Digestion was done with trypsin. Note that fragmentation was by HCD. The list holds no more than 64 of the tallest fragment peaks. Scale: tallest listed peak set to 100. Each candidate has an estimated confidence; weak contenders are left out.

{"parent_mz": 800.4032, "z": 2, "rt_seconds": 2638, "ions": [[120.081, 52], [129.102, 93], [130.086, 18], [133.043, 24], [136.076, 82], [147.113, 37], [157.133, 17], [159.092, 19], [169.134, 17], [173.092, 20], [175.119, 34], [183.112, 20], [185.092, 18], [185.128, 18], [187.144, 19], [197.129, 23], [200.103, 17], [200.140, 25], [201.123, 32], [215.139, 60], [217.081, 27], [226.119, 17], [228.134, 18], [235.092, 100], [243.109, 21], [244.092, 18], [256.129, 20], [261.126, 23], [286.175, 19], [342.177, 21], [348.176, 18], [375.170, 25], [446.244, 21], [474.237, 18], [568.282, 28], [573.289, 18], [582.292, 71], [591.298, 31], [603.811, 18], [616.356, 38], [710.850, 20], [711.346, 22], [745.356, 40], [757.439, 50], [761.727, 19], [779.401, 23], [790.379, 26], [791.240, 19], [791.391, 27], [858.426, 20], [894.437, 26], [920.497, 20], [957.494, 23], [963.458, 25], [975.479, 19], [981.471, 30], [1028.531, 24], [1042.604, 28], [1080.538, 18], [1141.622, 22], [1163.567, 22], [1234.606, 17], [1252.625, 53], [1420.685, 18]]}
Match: AKVM[Oxidation]AVYDSVTAITD [99%]
Calculated monoisotopic mass: 1598.7862 Da
Share of listed intensity explained: 37%
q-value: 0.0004
Neutral mass: 1598.792 Da
Fragment ions: immonium Y (136.076); b2-NH3 (183.112); b2 (200.140); y2-H2O (217.081); y2 (235.092); internal TAI (286.175); y3 (348.176); b4 (446.244); b11-H2O++ (582.292); b11++ (591.298); b6 (616.356); precursor-H2O++ (791.391); b8 (894.437); b9-H2O (963.458); b9 (981.471); b10 (1080.538); b11-H2O (1163.567); b12-H2O (1234.606); b12 (1252.625)